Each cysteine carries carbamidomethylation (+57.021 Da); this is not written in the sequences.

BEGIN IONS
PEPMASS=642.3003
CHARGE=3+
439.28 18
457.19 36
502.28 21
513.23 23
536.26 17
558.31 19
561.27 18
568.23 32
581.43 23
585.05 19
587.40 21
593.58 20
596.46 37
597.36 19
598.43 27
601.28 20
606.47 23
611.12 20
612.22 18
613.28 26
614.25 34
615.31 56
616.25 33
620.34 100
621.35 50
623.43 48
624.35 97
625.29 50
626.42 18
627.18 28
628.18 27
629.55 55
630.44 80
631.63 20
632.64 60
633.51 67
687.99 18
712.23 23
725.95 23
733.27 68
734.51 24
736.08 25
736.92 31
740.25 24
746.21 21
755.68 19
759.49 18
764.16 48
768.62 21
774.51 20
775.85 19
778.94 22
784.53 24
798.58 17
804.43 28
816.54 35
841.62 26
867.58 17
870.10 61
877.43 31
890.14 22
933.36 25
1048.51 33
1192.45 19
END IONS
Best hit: DASDFDIIDEAIYYFK - near certain, 99%
Modifications: none; Cleavages seen: 11 of 15; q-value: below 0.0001; Measured neutral mass: 1923.879 Da; Order not shown by the fragments: D1-A2, S3-F5, D6-I7
What each peak is: 439.28 = b8^2+ or y3-H2O; 457.19 = y3; 536.26 = b5; 561.27 = b10^2+; 581.43 = y9^2+; 620.34 = y4; 621.35 = y4 13C; 725.95 = b13-H2O^2+; 733.27 = y5; 764.16 = b7; 804.43 = y6; 816.54 = b14^2+; 870.10 = y14^2+; 877.43 = b8; 890.14 = b15^2+; 933.36 = y7; 1048.51 = y8; 1192.45 = b11

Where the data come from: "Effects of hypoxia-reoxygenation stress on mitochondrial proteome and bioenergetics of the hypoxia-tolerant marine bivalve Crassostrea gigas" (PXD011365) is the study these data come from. Biological source: Magallana gigas. Recorded for this sample: material: gill mitochondria; extract: phosphoprotein-enriched mitochondrial proteins. The enzyme used for digestion was trypsin. The fragment scans are low resolution (about ±0.5 m/z).